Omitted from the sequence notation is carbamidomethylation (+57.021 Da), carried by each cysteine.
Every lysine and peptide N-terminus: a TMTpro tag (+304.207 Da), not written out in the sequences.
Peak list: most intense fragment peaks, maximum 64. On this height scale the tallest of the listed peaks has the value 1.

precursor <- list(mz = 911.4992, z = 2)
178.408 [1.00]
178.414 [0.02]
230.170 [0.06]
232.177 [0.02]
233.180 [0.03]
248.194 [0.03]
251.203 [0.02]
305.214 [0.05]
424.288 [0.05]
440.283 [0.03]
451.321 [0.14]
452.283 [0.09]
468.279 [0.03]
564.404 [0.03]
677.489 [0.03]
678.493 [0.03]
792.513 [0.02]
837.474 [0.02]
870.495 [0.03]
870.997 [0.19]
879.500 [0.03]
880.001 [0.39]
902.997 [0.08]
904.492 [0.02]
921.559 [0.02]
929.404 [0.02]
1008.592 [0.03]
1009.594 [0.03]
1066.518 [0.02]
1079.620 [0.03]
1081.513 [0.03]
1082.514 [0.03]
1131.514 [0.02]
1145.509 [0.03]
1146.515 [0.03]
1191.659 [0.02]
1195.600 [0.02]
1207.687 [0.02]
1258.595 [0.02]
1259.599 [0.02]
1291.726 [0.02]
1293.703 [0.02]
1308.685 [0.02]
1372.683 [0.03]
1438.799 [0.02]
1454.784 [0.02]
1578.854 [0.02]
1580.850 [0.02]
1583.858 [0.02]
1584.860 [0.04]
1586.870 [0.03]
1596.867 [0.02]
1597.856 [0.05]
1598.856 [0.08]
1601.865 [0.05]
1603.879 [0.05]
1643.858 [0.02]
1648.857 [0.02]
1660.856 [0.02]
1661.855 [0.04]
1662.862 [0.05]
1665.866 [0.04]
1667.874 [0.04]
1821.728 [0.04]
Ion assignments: 451.321 [y1], 564.404 [y2], 677.489 [y3], 792.513 [y4], 921.559 [y5], 1008.592 [y6], 1079.620 [y7], 1207.687 [y8], 452.283 [b1], 1145.509 [b7], 1258.595 [b8], 424.288 [a1], 305.214 [intact tag], 1009.594 [y6 iso1], 1146.515 [b7 iso1], 1259.599 [b8 iso1]
Proposed sequence: FM[+31.9898]QASEDLLK
Chance of being right: 90%
Calculated monoisotopic mass: 1820.9839 Da | Precursor error: -0.0 ppm | Intensity explained: 18% | Backbone bonds with an ion: 9 of 9 | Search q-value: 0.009 | Precursor neutral mass: 1820.984 Da | Stretches of unproven order: none

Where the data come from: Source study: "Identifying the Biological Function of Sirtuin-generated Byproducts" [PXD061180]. The sample was prepared from Homo sapiens. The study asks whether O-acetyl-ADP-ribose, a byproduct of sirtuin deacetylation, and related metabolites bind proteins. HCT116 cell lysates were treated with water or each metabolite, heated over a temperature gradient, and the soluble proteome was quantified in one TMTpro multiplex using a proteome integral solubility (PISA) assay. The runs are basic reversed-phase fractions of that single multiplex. Protease used: trypsin. Note that the data were acquired on Orbitrap Fusion Lumos with HCD fragmentation.